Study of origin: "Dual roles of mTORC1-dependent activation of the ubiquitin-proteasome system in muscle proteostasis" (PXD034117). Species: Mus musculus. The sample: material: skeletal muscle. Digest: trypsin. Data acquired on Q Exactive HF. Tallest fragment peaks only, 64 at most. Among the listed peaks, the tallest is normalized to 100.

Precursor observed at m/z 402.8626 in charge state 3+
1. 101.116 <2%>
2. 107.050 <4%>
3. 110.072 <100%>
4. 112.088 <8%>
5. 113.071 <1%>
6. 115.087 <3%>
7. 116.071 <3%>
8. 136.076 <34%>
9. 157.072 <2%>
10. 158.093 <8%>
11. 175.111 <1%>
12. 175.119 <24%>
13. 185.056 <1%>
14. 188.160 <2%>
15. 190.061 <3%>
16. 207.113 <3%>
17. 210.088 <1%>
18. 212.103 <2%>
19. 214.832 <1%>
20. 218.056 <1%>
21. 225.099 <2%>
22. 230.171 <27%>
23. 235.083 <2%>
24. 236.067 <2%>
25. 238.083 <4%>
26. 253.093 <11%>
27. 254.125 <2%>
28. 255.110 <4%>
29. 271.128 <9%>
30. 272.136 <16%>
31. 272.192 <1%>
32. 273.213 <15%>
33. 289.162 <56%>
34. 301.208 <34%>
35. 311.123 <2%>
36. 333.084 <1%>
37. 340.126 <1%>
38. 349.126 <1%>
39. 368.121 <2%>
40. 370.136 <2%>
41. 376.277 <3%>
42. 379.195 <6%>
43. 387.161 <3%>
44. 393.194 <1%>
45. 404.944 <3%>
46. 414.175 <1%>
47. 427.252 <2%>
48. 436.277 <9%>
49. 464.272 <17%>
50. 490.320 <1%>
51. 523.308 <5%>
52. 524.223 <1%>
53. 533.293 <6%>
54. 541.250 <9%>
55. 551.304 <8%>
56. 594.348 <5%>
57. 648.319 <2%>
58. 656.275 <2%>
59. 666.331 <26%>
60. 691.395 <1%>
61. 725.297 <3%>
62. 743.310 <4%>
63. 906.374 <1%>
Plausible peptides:
- [+229.1629]-AYSDHDNR | 0.99
Modified residues: a TMT 6/10/11-plex tag on the N-terminus
Precursor error: +2.6 ppm
Share of listed intensity explained: 86%
Bonds covered: 6 of 7
Protein: Coiled-coil domain-containing protein 9 (Ccdc9, Q8VC31)
Residues: 358-365
Protein's organism: Mus musculus
Observed mass: 1205.566 Da
Order not shown by the fragments: H5-D6
Labelled peaks: {"imm H": 110.07, "y2": 289.16, "imm Y": 136.08, "b1": 301.21, "cleaved tag": 230.17, "b4": 666.33, "y1": 175.12, "b2": 464.27, "y2-NH3": 272.14, "a1": 273.21, "int(DH)": 253.09, "y4^2+": 271.13, "a2": 436.28, "y4": 541.25, "b3": 551.30, "y1-NH3": 158.09, "imm R-NH3": 112.09, "b3-H2O": 533.29, "a3": 523.31, "y6": 743.31, "y6-H2O": 725.30, "y3-NH3": 387.16, "y5": 656.28, "b4-H2O": 648.32, "int(DH-CO)": 225.10, "int(DHD)": 368.12, "y4-NH3": 524.22, "y7": 906.37, "int(SDH)": 340.13, "b5-H2O^2+": 393.19}